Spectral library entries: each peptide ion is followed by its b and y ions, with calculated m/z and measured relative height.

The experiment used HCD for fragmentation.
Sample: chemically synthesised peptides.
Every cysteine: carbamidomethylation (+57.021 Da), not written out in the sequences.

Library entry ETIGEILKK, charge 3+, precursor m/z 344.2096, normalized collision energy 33
147.113 61 y(1)
231.098 3 b(2)
251.192 11 y(4)(2+)
275.208 100 y(2)
344.182 3 b(3)
344.224 47 y(6)(2+)
388.292 87 y(3)
400.766 6 y(7)(2+)
501.376 89 y(4)
630.419 11 y(5)
687.440 87 y(6)

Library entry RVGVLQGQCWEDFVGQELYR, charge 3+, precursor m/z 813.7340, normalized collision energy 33
175.119 12 y(1)
256.177 3 b(2)
313.198 2 b(3)
327.208 2 b(6)(2+)
338.182 12 y(2)
354.687 1 y(5)(2+)
355.719 1 b(7)(2+)
412.267 16 b(4)
419.748 1 b(8)(2+)
451.266 12 y(3)
499.764 6 b(9)(2+)
525.351 23 b(5)
580.309 12 y(4)
592.803 2 b(10)(2+)
653.409 27 b(6)
657.325 2 b(11)(2+)
708.367 10 y(5)
710.431 9 b(7)
714.838 7 b(12)(2+)
765.389 100 y(6)
788.372 3 b(13)(2+)
838.489 26 b(8)
864.457 37 y(7)
998.520 21 b(9)
1011.526 20 y(8)
1126.553 26 y(9)
1184.599 8 b(10)
1255.595 16 y(10)
1313.642 4 b(11)
1428.669 9 b(12)
1441.675 5 y(11)
1575.737 2 b(13)
1601.705 1 y(12)

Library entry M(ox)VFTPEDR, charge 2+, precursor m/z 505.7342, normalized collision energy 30
175.119 14 y(1)
247.111 24 b(2)
258.624 6 y(4)(2+)
290.146 11 y(2)
309.148 1 y(5)(2+)
394.180 15 b(3)
419.188 1 y(3)
495.227 2 b(4)
516.241 44 y(4)
617.289 37 y(5)
721.323 1 b(6)
764.357 100 y(6)
863.426 9 y(7)

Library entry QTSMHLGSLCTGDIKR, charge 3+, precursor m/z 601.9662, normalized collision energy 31
175.119 25 y(1)
208.653 10 y(3)(2+)
230.114 5 b(2)
294.677 5 y(5)(2+)
345.201 17 y(6)(2+)
416.298 24 y(3)
425.216 27 y(7)(2+)
481.758 4 y(8)(2+)
525.274 3 y(9)(2+)
531.325 11 y(4)
553.785 11 y(10)(2+)
588.346 64 y(5)
610.327 24 y(11)(2+)
678.856 25 y(12)(2+)
689.394 100 y(6)
787.893 31 y(14)(2+)
838.416 17 y(15)(2+)
849.425 68 y(7)
955.467 4 b(9)
962.509 13 y(8)
1106.562 32 y(10)
1219.646 10 y(11)

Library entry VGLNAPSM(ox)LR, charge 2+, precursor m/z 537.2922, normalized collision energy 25
157.097 4 b(2)
175.119 2 y(1)
270.181 9 b(3)
288.203 2 y(2)
310.165 5 y(5)(2+)
345.684 2 y(6)(2+)
384.224 10 b(4)
402.705 6 y(7)(2+)
435.238 1 y(3)
455.261 16 b(5)
459.247 9 y(8)(2+)
487.758 3 y(9)(2+)
522.270 3 y(4)
552.314 1 b(6)
619.323 100 y(5)
639.346 1 b(7)
690.360 25 y(6)
786.381 1 b(8)
804.403 29 y(7)
899.466 1 b(9)
917.487 2 y(8)
974.509 5 y(9)

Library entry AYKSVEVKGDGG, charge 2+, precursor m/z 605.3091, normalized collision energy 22
305.109 20 y(4)
363.203 19 b(3)
433.204 22 y(5)
450.235 15 b(4)
488.259 93 y(10)(2+)
532.273 24 y(6)
539.282 75 b(10)(2+)
549.303 16 b(5)
569.791 13 y(11)(2+)
661.315 38 y(7)
678.346 11 b(6)
760.384 29 y(8)
847.416 100 y(9)
975.511 15 y(10)

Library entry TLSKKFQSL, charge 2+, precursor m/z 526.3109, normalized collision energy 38
132.102 37 y(1)
215.139 62 b(2)
219.134 57 y(2)
302.171 8 b(3)
347.193 6 y(3)
419.245 25 y(7)(2+)
475.787 13 y(8)(2+)
494.261 6 y(4)
558.361 8 b(5)
622.356 51 y(5)
705.429 8 b(6)
750.451 23 y(6)
833.488 7 b(7)
837.483 100 y(7)
950.567 6 y(8)

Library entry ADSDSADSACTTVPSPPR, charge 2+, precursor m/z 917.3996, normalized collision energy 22
369.224 16 y(3)
547.199 5 b(6)
553.309 100 y(5)
652.378 14 y(6)
662.226 3 b(7)
749.258 6 b(8)
753.425 9 y(7)
820.296 6 b(9)
854.473 5 y(8)
1014.504 13 y(9)
1085.541 6 y(10)
1172.573 8 y(11)
1281.490 25 b(13)
1287.600 11 y(12)
1358.637 5 y(13)
1560.696 3 y(15)

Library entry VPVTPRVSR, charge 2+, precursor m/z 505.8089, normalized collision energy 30
175.119 21 y(1)
197.128 18 b(2)
262.151 1 y(2)
296.197 3 b(3)
307.690 3 y(5)(2+)
358.214 2 y(6)(2+)
456.275 100 y(8)(2+)
614.373 7 y(5)
715.421 3 y(6)
814.489 9 y(7)
836.499 6 b(8)
911.542 2 y(8)

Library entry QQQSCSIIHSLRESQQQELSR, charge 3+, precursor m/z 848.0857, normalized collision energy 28
175.119 9 y(1)
257.124 24 b(2)
375.235 7 y(3)
630.818 9 y(10)(2+)
687.360 7 y(11)(2+)
730.876 35 y(12)(2+)
760.395 6 y(6)
784.386 6 b(13)(2+)
799.406 100 y(13)(2+)
855.948 67 y(14)(2+)
912.490 21 y(15)(2+)
956.006 50 y(16)(2+)
975.485 6 y(8)
1036.021 49 y(17)(2+)
1079.537 85 y(18)(2+)
1104.528 5 y(9)
1143.566 94 y(19)(2+)
1207.596 7 y(20)(2+)

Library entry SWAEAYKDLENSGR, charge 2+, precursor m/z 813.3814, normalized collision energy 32
175.119 7 y(1)
232.140 5 y(2)
274.119 100 b(2)
319.172 8 y(3)
345.156 48 b(3)
433.215 27 y(4)
459.736 8 y(8)(2+)
474.198 25 b(4)
541.267 10 y(9)(2+)
545.235 19 b(5)
562.258 22 y(5)
576.786 18 y(10)(2+)
641.307 24 y(11)(2+)
675.342 67 y(6)
676.826 66 y(12)(2+)
708.299 5 b(6)
769.865 12 y(13)(2+)
790.369 96 y(7)
918.464 93 y(8)
951.421 12 b(8)
1064.505 7 b(9)
1081.527 86 y(9)
1152.564 74 y(10)
1193.547 2 b(10)
1281.607 40 y(11)
1352.644 46 y(12)